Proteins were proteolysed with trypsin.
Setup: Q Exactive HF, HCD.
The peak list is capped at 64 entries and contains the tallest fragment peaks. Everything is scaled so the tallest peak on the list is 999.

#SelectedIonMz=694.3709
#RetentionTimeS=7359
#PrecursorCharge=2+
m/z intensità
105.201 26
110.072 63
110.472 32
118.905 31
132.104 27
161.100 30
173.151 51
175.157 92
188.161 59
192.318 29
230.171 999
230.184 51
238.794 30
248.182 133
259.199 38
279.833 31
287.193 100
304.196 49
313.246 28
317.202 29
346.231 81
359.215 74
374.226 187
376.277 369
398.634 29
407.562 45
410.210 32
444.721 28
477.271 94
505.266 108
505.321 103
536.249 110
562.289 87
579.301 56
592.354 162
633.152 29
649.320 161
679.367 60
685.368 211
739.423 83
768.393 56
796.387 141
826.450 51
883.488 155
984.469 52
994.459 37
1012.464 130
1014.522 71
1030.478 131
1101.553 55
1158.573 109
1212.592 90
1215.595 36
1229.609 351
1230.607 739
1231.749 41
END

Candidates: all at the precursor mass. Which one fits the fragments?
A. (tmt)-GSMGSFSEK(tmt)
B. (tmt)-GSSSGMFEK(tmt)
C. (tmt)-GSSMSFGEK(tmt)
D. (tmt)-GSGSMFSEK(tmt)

The answer is A. How many b and y ions match? 14 for A, 7 for B, 7 for C and 11 for D.

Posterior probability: 99%
Peak identities:
| m/z | ion |
|---|---|
| 376.28 | y1 |
| 505.32 | y2 |
| 592.35 | y3 |
| 739.42 | y4 |
| 826.45 | y5 |
| 1014.52 | y7 |
| 1101.55 | y8 |
| 287.19 | b1 |
| 374.23 | b2 |
| 505.27 | b3 |
| 562.29 | b4 |
| 649.32 | b5 |
| 796.39 | b6 |
| 1012.46 | b8 |
| 994.46 | b8-H2O |
| 259.20 | a1 |
| 346.23 | a2 |
| 477.27 | a3 |
| 768.39 | a6 |
| 984.47 | a8 |
| 685.37 | parent-H2O^2+ |
| 230.17 | intact tag |